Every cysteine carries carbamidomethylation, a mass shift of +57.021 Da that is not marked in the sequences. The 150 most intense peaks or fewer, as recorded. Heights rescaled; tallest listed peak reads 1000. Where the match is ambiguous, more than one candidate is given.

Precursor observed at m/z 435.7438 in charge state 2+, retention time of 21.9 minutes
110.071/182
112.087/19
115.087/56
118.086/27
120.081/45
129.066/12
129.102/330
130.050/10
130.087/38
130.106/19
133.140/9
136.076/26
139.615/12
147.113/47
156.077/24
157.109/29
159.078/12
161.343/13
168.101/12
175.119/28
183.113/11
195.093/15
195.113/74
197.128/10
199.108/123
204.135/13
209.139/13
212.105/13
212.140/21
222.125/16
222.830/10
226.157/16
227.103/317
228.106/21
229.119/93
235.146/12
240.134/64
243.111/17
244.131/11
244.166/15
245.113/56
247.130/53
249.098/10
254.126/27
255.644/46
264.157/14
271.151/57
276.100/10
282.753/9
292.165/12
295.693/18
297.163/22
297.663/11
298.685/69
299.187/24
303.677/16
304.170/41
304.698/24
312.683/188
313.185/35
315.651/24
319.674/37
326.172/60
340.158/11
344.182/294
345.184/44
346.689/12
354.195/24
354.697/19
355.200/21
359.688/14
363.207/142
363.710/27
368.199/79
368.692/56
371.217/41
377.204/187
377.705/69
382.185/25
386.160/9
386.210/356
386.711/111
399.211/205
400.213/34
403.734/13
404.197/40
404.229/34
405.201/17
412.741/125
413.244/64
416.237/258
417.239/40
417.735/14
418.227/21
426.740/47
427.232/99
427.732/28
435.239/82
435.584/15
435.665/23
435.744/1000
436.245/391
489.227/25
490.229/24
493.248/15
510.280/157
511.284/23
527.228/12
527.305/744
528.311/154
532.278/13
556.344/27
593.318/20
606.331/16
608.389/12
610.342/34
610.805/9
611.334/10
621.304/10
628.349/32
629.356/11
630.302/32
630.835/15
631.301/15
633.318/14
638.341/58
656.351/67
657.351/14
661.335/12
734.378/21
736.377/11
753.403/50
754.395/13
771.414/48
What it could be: {"RNQKPEV": "95%"}
Modifications: none | Calculated monoisotopic mass: 869.4719 Da | Precursor mass error: +1.3 ppm | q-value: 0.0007 | Taxon: Danio rerio | Specificity: one end was not made by the enzyme | Order taken from the database: R1-N2
What each peak is: 112.087 immonium R-NH3 | 118.086 y1 | 199.108 int PE-CO | 226.157 int KP | 227.103 int PE | 228.106 int PE M+1 | 229.119 y2-H2O | 243.111 int NQ | 247.130 y2 | 254.126 b2-NH3 | 255.644 b4-NH3++ | 264.157 b4++ | 271.151 b2 | 303.677 b5-H2O++ | 304.170 b5-NH3++ | 312.683 b5++ | 313.185 b5++ M+1 | 326.172 y3-H2O | 344.182 y3 | 345.184 y3 M+1 | 355.200 int KPE | 368.199 b6-H2O++ | 368.692 b6-NH3++ | 371.217 a3 | 377.204 b6++ | 377.705 b6++ M+1 | 382.185 b3-NH3 | 399.211 b3 | 400.213 b3 M+1 | 426.740 precursor-H2O++ | 427.232 precursor-NH3++ | 427.732 precursor-NH3++ M+1 | 435.744 precursor++ | 436.245 precursor++ M+1 | 510.280 b4-NH3 | 511.284 b4-NH3 M+1 | 527.305 b4 | 528.311 b4 M+1 | 736.377 b6-NH3 | 753.403 b6

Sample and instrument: The specimen is from Danio rerio. Sample details: material: gut; genotype: wild type. Digested with trypsin. Run on Orbitrap Exploris 480, fragmented with HCD.